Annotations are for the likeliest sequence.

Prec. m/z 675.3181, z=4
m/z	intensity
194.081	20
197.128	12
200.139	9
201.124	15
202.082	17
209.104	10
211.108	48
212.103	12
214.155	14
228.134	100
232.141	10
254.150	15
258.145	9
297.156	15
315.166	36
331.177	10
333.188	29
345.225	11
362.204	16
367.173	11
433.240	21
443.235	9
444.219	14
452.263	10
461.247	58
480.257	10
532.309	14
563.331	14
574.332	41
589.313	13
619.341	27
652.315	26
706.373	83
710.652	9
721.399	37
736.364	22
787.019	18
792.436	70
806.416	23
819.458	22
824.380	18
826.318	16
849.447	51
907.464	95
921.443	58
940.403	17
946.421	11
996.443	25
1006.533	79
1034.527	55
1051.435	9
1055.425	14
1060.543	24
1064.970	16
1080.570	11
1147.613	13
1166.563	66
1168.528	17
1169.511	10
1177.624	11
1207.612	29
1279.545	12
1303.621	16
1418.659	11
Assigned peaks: y2 +GR at 232.141, y3 +T at 333.188, y4 +Q at 461.247, y5 +I at 574.332, y6 +F at 721.399, y7 +A at 792.436, y8 +D at 907.464, y9 +V at 1006.533, y10 +C[Carbamidomethyl] at 1166.563, y11 +H at 1303.621, y11²⁺ at 652.315, y12 +D at 1418.659, y17²⁺ at 996.443, y18²⁺ +H at 1064.970, y22³⁺ at 824.380, b2 +VQ at 228.134, y4-H2O at 443.235, y4-NH3 at 444.219, b2-NH3 at 211.108, a2 at 200.139, internal-IS at 201.124, internal-AH at 209.104, internal-SAAH at 367.173
Best match: VQISAAHTDEDIDHC[Carbamidomethyl]VDAFIQTGR
Estimated confidence: 98%
Mods: carbamidomethylation on C15
Monoisotopic mass: 2697.2453 Da
Intensity explained: 49%
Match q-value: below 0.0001
Protein: 2-amino-3-ketobutyrate coenzyme A ligase, mitochondrial (gcat, A0A8P4GJ67)
Position in protein: 398-421
Measured neutral mass: 2697.243 Da

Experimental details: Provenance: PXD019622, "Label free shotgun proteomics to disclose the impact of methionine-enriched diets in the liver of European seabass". The sample comes from Dicentrarchus labrax. Experimental condition: material: liver; time: 85 days of feeding. Protein digestion was performed with trypsin. MS instrument: Q Exactive.